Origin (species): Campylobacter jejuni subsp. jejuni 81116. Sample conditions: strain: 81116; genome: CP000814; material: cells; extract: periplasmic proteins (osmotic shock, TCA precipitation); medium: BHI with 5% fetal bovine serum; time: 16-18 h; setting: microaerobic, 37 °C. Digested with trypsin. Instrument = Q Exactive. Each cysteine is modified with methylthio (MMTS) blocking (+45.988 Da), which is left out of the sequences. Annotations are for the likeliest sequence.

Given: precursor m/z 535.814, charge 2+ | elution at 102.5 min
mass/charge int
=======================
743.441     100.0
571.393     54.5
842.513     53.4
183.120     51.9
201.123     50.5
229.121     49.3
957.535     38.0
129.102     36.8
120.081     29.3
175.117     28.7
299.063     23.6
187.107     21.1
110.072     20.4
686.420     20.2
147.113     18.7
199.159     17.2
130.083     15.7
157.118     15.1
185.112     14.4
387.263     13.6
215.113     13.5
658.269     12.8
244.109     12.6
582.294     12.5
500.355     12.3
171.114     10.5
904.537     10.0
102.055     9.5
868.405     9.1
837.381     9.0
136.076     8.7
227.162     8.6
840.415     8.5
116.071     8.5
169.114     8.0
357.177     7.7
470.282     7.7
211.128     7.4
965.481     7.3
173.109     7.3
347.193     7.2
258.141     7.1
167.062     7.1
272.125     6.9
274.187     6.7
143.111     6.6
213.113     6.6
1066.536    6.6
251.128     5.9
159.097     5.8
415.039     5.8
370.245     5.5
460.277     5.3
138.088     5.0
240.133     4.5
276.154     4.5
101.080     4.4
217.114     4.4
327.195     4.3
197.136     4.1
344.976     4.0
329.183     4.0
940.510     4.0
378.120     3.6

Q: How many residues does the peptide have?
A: It contains 10 residues.

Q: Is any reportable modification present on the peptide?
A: None to report.

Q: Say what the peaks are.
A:
- 175.117: y(1)
- 274.187: y(2)
- 500.355: y(4)
- 571.393: y(5)
- 686.420: y(6)
- 743.441: y(7)
- 842.513: y(8)
- 957.535: y(9)
- 229.121: b(2)
- 370.245: y(3)-17
- 940.510: y(9)-17
- 201.123: a(2)
- 272.125: internal DVG
- 357.177: internal GDAL

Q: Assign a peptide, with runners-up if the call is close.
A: LDVGDALLVR, probability 0.99

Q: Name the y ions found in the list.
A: y1, y2, y4, y5, y6, y7, y8 and y9.

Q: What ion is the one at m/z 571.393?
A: m/z 571.393: y(5), the last 5 residues (ALLVR), charge 1+.